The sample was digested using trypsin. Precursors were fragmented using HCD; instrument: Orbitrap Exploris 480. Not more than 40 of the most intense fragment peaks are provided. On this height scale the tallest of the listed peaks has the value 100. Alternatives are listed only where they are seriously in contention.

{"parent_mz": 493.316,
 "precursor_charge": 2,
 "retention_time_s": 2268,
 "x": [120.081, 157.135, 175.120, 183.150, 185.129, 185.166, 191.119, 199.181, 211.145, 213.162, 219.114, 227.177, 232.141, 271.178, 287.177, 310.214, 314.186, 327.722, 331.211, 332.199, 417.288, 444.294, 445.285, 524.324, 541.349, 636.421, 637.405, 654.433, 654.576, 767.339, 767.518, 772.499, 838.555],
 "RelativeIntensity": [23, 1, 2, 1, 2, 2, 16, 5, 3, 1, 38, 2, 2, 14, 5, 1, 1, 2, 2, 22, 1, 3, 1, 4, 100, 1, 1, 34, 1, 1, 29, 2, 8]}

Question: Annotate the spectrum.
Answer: [(175.120, "y1+ +R"), (232.141, "y2+ +G"), (331.211, "y3+ +V"), (444.294, "y4+ +L"), (541.349, "y5+ +P"), (271.178, "y5++"), (654.433, "y6+ +L"), (327.722, "y6++"), (767.518, "y7+ +I"), (838.555, "y8+ +A"), (219.114, "b2+ +FA"), (332.199, "b3+ +I"), (445.285, "b4+ +L"), (314.186, "b3-H2O+"), (524.324, "b5-H2O+"), (637.405, "b6-H2O+"), (191.119, "a2+"), (417.288, "a4+"), (157.135, "AI-CO internal"), (183.150, "LP-CO internal"), (185.129, "AI internal"), (185.166, "LV-CO internal"), (199.181, "IL-CO internal"), (211.145, "LP internal"), (213.162, "LV internal"), (227.177, "IL internal"), (310.214, "PLV internal"), (120.081, "immonium F")]

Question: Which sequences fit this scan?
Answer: FAILPLVGR, high, 99%

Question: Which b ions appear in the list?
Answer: b2, b3 and b4.

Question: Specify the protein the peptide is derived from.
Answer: Valine--tRNA ligase (valS, A0A4P6HFE9, Solidesulfovibrio carbinolicus), residues 247 to 255.

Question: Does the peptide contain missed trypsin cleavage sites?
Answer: Zero.